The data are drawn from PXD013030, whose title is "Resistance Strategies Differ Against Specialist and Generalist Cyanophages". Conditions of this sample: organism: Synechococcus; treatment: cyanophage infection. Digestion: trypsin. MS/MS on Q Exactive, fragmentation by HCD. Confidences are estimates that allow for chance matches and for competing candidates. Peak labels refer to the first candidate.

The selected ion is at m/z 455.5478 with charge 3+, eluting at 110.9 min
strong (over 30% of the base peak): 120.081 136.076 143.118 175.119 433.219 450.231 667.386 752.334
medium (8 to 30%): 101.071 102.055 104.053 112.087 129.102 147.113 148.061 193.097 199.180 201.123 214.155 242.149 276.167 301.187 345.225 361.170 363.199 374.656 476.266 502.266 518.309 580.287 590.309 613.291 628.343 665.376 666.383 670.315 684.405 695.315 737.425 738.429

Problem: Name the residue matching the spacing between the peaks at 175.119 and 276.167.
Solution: They sit 101.048 apart, and that matches threonine (T) (residue mass 101.048).

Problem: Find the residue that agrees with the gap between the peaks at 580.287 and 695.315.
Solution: Between the peaks lies a gap of 115.028, matching aspartate (D), for which the residue mass is 115.027.

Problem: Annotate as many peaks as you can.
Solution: 175.119 y1 | 276.167 y2 | 363.199 y3 | 450.231 y4 | 613.291 y5 | 670.315 y6 | 433.219 b3 | 580.287 b4 | 695.315 b5 | 752.334 b6 | 102.055 imm(E) | 112.087 imm(R-NH3) | 120.081 imm(F) | 136.076 imm(Y)

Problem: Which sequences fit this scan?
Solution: RFEFDGYSSTR - 99%

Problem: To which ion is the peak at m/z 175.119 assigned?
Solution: The signal at m/z 175.119 is annotated y1: the last residue (R), charge 1+.